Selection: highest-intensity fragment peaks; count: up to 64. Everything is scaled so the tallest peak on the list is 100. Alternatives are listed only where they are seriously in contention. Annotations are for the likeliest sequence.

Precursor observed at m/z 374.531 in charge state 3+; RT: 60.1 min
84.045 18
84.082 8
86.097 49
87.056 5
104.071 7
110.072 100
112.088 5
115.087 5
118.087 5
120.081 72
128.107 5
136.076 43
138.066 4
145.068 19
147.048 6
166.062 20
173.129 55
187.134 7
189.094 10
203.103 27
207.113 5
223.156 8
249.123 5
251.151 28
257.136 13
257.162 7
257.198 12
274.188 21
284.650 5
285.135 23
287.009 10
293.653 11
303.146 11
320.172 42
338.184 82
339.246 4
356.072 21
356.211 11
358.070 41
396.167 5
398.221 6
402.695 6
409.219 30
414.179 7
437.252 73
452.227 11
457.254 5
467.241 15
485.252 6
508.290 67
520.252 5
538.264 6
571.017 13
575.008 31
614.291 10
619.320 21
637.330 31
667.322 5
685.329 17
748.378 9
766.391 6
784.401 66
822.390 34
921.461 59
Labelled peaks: 84.045 is E-H2O immonium | 86.097 is L/I immonium | 110.072 is H immonium | 112.088 is R-NH3 immonium | 118.087 is y1 | 120.081 is F immonium | 136.076 is Y immonium | 173.129 is a2 | 223.156 is int IH-CO | 251.151 is int IH | 257.162 is y2-NH3 | 274.188 is y2 | 285.135 is int HF | 320.172 is b3-H2O | 338.184 is b3 | 396.167 is int HFE-H2O | 398.221 is int IHF | 414.179 is int HFE | 437.252 is y3 | 452.227 is y7-H2O^2 | 457.254 is a4 | 467.241 is b4-H2O | 485.252 is b4 | 508.290 is y4 | 520.252 is int EAYR | 614.291 is b5 | 619.320 is y5-H2O | 637.330 is y5 | 667.322 is b6-H2O | 685.329 is b6 | 766.391 is y6-H2O | 784.401 is y6 | 921.461 is y7
Assignment: SIHFEAYRV [0.99]
Formula: C52H76N14O14; Bonds covered: 7 of 8; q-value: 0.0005; Species: Homo sapiens; Stretches of unproven order: S1-I2

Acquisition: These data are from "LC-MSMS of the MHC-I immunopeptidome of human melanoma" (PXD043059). Sampled organism(s): Homo sapiens. The sample: extract: MHC class I immunoprecipitated peptides. Which protease was used? None; the peptides were measured undigested. The spectra were recorded on orbitrap.